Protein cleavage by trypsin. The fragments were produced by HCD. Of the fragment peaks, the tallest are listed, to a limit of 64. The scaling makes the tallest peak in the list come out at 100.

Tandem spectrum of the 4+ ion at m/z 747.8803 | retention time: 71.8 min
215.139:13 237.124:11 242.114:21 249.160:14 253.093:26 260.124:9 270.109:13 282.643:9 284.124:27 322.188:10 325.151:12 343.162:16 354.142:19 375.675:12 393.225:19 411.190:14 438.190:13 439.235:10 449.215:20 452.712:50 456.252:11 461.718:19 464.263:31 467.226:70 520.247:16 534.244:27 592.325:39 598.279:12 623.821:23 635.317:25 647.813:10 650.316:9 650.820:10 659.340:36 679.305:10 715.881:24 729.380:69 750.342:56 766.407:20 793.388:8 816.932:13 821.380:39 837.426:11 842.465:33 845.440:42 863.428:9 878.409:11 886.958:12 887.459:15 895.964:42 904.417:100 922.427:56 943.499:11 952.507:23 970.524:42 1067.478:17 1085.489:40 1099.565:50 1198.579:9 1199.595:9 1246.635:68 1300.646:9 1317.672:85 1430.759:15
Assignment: HDTLPADATYLTGTTIAFEQLHQAAFR
Estimated confidence: 99%
Next best: none found
PTMs: none
Calculated mass: 2987.4777 Da
Mass error: +4.8 ppm
Explained intensity: 88%
Precursor neutral mass: 2987.492 Da
Order taken from the database: H1-D2, F26-R27
Fragment matches: 215.139 TL internal; 242.114 TGT-H2O internal; 253.093 b2; 260.124 TGT internal; 282.643 b5++; 284.124 PAD internal; 322.188 y2; 354.142 b3; 375.675 b7++; 393.225 y3; 411.190 b8++; 449.215 b4-H2O; 452.712 b9-H2O++; 461.718 b9++; 464.263 y4; 467.226 b4; 534.244 b10-H2O++; 592.325 y5; 623.821 y10++; 635.317 b6; 650.316 b12++; 650.820 y11-NH3++; 659.340 y11++; 715.881 y12++; 729.380 y6; 750.342 b7; 766.407 y13++; 793.388 a8; 816.932 y14++; 821.380 b8; 842.465 y7; 845.440 y15++; 886.958 y16-H2O++; 887.459 y16-NH3++; 895.964 y16++; 904.417 b9-H2O; 922.427 b9; 943.499 y17-H2O++; 952.507 y17++; 970.524 y8; 1067.478 b10-H2O; 1085.489 b10; 1099.565 y9; 1198.579 b11; 1246.635 y10; 1300.646 y11-NH3; 1317.672 y11; 1430.759 y12